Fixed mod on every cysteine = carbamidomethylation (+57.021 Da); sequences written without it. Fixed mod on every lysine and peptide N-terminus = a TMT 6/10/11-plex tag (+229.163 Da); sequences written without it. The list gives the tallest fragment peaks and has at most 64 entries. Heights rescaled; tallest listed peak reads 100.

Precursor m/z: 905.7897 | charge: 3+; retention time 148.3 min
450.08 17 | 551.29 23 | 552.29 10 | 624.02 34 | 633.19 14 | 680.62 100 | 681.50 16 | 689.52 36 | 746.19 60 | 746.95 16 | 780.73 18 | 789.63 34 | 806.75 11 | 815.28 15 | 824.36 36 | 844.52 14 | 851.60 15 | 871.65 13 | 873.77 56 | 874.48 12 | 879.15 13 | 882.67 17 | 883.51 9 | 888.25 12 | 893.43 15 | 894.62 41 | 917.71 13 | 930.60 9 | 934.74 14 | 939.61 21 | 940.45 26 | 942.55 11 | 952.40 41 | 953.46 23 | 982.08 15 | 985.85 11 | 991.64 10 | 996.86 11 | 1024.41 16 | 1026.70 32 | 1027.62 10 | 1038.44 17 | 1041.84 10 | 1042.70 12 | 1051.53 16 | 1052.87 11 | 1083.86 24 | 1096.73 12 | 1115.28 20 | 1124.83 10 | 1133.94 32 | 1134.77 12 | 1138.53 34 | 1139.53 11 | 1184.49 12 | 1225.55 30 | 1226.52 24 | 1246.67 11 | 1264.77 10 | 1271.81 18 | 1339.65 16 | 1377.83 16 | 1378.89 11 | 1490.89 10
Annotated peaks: 450.08 [y3 +CDR], 551.29 [y4 +T], 824.36 [y6 +CL], 952.40 [y7 +Q], 1051.53 [y8 +V], 1138.53 [y9 +S], 1225.55 [y10 +S], 844.52 [b6], 991.64 [b7 +F], 1264.77 [b10 +DGT], 1377.83 [b11 +I], 689.52 [b11++], 1490.89 [b12 +I], 746.19 [b12++], 789.63 [b13++ +S], 882.67 [b15++ +SV], 1026.70 [b17++ +QC], 1133.94 [b19++ +LT], 1246.67 [b10-H2O], 680.62 [b11-H2O++], 873.77 [b15-H2O++], 1124.83 [b19-H2O++], 552.29 [y4 M+1], 953.46 [y7 M+1], 1139.53 [y9 M+1], 1226.52 [y10 M+1], 1378.89 [b11 M+1]
Interpretation: SVISDIFDGTIISSVQCLTCDR, 99%
PTMs: only the fixed ones
Chemical formula: C112[13C]4H192N29[15N]O40S2
Matched intensity: 56%
Backbone bonds with an ion: 12 of 21
Protein: Ubiquitin carboxyl-terminal hydrolase 33 (USP33, Q8TEY7)
Location: 473-494
Neutral mass: 2714.347 Da
Residues the ladder does not order: S1-I6, D8-T10, C20-R22

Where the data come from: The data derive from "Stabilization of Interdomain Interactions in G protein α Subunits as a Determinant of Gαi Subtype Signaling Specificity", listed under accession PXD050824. Source species: Homo sapiens. Proteolytic enzyme: trypsin. These are CID spectra acquired on Orbitrap Fusion. Expect fragment mass errors of up to 0.5 m/z.